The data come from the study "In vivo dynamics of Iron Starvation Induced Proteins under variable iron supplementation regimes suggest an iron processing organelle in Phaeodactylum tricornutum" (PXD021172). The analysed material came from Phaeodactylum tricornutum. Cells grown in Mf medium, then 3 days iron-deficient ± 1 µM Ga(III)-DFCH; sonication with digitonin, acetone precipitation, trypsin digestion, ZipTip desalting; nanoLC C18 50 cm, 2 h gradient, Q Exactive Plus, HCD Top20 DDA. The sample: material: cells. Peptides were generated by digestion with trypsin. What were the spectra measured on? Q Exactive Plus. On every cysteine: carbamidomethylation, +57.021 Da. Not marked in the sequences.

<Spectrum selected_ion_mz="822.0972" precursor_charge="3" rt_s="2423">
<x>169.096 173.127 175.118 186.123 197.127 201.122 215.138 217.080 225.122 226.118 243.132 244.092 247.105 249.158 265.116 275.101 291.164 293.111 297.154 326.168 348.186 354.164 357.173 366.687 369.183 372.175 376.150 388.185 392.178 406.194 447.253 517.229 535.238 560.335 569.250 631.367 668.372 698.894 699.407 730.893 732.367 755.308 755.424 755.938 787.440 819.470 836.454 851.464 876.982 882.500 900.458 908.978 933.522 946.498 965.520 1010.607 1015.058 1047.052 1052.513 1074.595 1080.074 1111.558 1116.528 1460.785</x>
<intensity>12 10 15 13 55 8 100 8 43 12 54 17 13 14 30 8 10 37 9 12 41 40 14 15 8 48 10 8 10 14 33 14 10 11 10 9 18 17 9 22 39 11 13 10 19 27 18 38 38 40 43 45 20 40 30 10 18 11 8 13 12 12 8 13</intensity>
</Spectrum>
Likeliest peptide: ELEYLDGAISNGKKPM[+15.9949]AAIVGGSK - firm
Theoretical neutral mass: 2463.2679 Da | Mass error: +0.7 ppm | Organism: Phaeodactylum tricornutum | Neutral mass: 2463.270 Da | Stretches of unproven order: E1-L2, G7-A8, S10-K13, P15-A17, G22-K24
Labelled peaks: 173.127 [IS-CO internal] | 186.123 [GK internal] | 201.122 [IS internal] | 215.138 [a2] | 225.122 [b2-H2O] | 243.132 [b2] | 244.092 [DGA internal] | 265.116 [EY-CO internal] | 275.101 [EY-H2O internal] | 291.164 [y3] | 293.111 [EY internal] | 348.186 [y4] | 354.164 [b3-H2O] | 357.173 [LDGA internal] | 372.175 [b3] | 388.185 [LEY-H2O internal] | 392.178 [YLD internal] | 406.194 [LEY internal] | 447.253 [y5] | 517.229 [b4-H2O] | 535.238 [b4] | 560.335 [y6] | 631.367 [y7] | 698.894 [y15-CH4SO++] | 730.893 [y15++] | 787.440 [y16++] | 819.470 [y18-CH4SO++] | 851.464 [y18++] | 876.982 [y19-CH4SO++] | 882.500 [y10-CH4SO] | 900.458 [y19-NH3++] | 908.978 [y19++] | 933.522 [y20-CH4SO++] | 946.498 [y10] | 965.520 [y20++] | 1015.058 [y21-CH4SO++] | 1047.052 [y21++] | 1074.595 [y11] | 1460.785 [y15]